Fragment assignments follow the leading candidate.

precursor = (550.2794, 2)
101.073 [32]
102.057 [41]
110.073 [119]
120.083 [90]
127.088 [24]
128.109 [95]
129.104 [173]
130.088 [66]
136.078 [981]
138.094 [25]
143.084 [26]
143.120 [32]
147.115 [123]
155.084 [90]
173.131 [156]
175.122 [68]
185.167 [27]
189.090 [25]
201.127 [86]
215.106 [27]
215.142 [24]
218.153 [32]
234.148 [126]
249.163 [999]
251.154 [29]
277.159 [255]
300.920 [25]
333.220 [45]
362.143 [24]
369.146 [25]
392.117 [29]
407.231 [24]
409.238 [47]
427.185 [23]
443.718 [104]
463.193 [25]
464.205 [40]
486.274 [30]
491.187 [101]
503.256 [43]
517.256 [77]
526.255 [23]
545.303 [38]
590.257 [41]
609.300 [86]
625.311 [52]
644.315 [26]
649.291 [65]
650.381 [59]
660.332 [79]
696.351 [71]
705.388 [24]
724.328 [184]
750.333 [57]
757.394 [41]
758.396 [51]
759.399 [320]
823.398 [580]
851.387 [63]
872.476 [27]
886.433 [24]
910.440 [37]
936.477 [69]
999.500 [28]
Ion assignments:
ion	m/z
imm E	102.057
y1-H2O+	129.104
y1-NH3+	130.088
imm Y	136.078
y1+	147.115
internal VD	215.106
y2+	234.148
a2+	249.163
b2+	277.159
y3+	333.220
internal VDM[+15.9949]	362.143
internal DM[+15.9949]E	392.117
internal M[+15.9949]EVS	463.193
internal VDM[+15.9949]E	491.187
y5-CH4SO+	545.303
y5+	609.300
y6-CH4SO+	660.332
y6+	724.328
y7-CH4SO+	759.399
y7+	823.398
y8+	936.477
Best hit: YIVDM[+15.9949]EVSK (high)
Calculated monoisotopic mass: 1098.5267 Da | Error: +15.9 ppm | Cleavages seen: 7 of 8 | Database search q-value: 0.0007 | From protein: Threonine--tRNA ligase (thrS, A0A2X0S0J4) | Protein positions: 277-285 | Protein's organism: Brochothrix thermosphacta | Observed mass: 1098.544 Da | Residues the ladder does not order: M5-E6

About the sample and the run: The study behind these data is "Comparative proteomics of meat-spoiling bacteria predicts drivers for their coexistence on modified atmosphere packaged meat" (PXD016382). Sample conditions: material: bacterial cells; medium: meat simulation medium; time: exponential growth phase. Protein cleavage by trypsin. Spectra were acquired by HCD fragmentation; the instrument was Q Exactive HF-X.